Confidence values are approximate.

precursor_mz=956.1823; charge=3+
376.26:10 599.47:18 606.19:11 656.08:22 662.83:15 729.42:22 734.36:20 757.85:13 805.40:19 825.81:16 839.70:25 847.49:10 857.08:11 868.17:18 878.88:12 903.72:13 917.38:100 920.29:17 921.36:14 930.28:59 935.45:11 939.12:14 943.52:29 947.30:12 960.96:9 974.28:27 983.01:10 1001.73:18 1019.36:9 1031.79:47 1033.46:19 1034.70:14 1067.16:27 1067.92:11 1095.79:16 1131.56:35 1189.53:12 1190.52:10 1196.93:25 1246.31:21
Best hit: [TMT6plex]-NGVGLEFNHLFGYGVLDAGAMVK[TMT6plex]
Confidence: 99%
Other candidates: -
Mods: a TMT 6/10/11-plex tag on the N-terminus and a TMT 6/10/11-plex tag on K23; Chemical formula: C126[13C]8H206N30[15N]2O35S; Calculated monoisotopic mass: 2865.5253 Da; Share of listed intensity explained: 66%; Cleavages seen: 15 of 22; Protein: Neuroendocrine convertase 2 (Pcsk2, P21661); Organism: Mus musculus; Precursor neutral mass: 2865.525 Da
Interpreted peaks: y1 at 376.26; b9^2+ at 599.47; y3 at 606.19; b10^2+ at 656.08; b11^2+ at 729.42; y5 at 734.36; b12^2+ at 757.85; y6 at 805.40; b13^2+ at 839.70; b14^2+ at 868.17; b15^2+ at 917.38; y7 at 920.29; y16^2+ at 960.96; b16^2+ at 974.28; b17^2+ at 1031.79; y8 at 1033.46; b18^2+ at 1067.16; b19^2+ at 1095.79; b20^2+ at 1131.56; y10 at 1189.53; y10 iso1 at 1190.52; b21^2+ at 1196.93; b22^2+ at 1246.31

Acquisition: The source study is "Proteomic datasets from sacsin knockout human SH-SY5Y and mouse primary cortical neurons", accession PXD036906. This one is from Mus musculus. Digestion protease: trypsin. Fragmentation was done with CID. Fragments were measured at unit resolution, so match them within 0.5 m/z.